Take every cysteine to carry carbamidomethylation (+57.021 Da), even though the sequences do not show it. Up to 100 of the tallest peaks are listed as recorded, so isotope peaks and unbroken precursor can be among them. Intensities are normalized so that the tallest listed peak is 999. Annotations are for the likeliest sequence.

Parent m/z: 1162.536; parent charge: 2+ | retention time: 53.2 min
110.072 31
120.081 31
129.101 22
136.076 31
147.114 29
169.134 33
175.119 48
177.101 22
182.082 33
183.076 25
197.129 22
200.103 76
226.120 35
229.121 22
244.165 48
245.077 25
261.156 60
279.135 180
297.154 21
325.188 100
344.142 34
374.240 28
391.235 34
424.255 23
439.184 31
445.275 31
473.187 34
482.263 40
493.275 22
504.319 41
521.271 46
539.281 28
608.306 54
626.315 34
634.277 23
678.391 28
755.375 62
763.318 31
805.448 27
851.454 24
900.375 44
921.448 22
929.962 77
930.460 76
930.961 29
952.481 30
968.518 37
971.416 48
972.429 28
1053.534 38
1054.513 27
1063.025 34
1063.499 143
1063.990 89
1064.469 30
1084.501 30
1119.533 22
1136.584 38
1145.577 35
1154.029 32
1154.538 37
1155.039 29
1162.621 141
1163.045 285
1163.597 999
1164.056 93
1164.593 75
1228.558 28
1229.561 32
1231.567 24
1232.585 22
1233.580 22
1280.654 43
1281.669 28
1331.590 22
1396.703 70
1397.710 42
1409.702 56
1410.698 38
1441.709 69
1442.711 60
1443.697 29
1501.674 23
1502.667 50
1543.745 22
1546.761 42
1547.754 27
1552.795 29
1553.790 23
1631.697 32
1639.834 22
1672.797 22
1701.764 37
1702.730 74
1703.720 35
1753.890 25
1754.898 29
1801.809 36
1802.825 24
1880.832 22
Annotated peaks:
200.103,b2
261.156,y3
1701.764,y16
1154.538,parent-NH3++ isotope
1229.561,y11 isotope
1154.029,parent-NH3++
445.275,y5
120.081,F immonium
1155.039,parent-NH3++ 2nd isotope
147.114,y1
1228.558,y11
374.240,y4
183.076,b2-NH3
1501.674,y14
129.101,y1-H2O
297.154,b3
Possible peptides: {"AQPVQVAEGSEPDSFWEALGGK + a sodium ion in place of a proton (+21.982 Da) (site open)": "low, 40%"}

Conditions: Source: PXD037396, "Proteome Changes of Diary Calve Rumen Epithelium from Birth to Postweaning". The specimen is from Bos taurus. Peptides were produced with trypsin as the protease. Mass spectrometer Q Exactive HF, fragmentation HCD.